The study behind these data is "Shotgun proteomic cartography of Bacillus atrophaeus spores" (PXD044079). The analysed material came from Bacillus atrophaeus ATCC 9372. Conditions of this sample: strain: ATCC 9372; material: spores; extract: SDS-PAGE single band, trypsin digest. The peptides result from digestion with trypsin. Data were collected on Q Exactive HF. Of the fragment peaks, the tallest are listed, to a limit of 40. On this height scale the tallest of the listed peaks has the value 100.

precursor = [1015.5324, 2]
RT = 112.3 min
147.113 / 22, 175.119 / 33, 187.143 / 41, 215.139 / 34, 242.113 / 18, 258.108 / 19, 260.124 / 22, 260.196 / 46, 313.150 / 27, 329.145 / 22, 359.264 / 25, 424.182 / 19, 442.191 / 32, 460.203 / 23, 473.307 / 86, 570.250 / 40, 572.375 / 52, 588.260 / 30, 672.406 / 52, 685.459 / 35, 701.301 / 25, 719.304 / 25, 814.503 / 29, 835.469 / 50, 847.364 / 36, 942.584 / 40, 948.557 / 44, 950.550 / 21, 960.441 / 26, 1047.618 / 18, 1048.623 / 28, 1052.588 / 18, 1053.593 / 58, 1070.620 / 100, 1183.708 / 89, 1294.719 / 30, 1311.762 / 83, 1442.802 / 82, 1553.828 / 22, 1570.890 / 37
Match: TGTAEQMQIQQEIVNVLK
Probability correct: 99%
Mods: none
Elemental formula: C86H148N24O30S
Monoisotopic mass: 2029.0514 Da
Error: -0.6 ppm
Matched intensity: 68%
Protein match: Iron-sulfur cluster carrier protein (BATR1942_19385, A0ABN3ZG69)
Residues: 50-67
Species: Bacillus atrophaeus
Measured neutral mass: 2029.050 Da
Order not shown by the fragments: T1-T3, A4-E5
Labelled peaks: 147.113 [y1], 242.113 [b3-H2O], 258.108 [EQ internal], 260.124 [b3], 260.196 [y2], 313.150 [b4-H2O], 329.145 [AEQ internal], 359.264 [y3], 442.191 [b5-H2O], 460.203 [b5], 473.307 [y4], 570.250 [b6-H2O], 572.375 [y5], 588.260 [b6], 685.459 [y6], 719.304 [b7], 814.503 [y7], 847.364 [b8], 960.441 [b9], 1053.593 [y9-NH3], 1070.620 [y9], 1183.708 [y10], 1311.762 [y11], 1442.802 [y12], 1553.828 [y13-NH3]